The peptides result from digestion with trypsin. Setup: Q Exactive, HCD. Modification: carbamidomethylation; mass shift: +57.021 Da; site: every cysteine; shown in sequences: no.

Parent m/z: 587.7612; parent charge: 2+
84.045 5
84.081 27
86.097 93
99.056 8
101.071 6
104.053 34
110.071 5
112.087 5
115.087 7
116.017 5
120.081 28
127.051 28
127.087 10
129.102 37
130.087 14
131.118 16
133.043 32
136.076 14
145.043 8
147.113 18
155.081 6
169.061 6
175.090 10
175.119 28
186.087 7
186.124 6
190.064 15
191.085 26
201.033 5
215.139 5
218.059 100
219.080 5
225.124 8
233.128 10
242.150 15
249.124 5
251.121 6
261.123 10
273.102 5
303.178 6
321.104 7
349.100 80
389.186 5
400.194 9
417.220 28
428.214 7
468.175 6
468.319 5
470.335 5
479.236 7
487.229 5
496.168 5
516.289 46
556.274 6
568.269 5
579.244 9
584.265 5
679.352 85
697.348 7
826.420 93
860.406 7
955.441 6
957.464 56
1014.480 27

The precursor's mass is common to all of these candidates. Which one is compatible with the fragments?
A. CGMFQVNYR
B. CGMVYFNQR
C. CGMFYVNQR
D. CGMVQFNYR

CGMFYVNQR, candidate C. Matched ions (b and y): 9 for A, 9 for B, 12 for C and 7 for D.

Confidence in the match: almost certain
Labelled peaks:
- 175.12: y1
- 303.18: y2
- 417.22: y3
- 516.29: y4
- 679.35: y5
- 826.42: y6
- 957.46: y7
- 479.24: y7²⁺
- 1014.48: y8
- 218.06: b2
- 349.10: b3
- 496.17: b4
- 400.19: y3-NH3
- 133.04: a1
- 190.06: a2
- 321.10: a3
- 468.18: a4
- 579.24: precursor-NH3²⁺
- 84.05: Imm-Q-NH3
- 101.07: Imm-Q
- 104.05: Imm-M
- 112.09: Imm-R-NH3
- 120.08: Imm-F
- 136.08: Imm-Y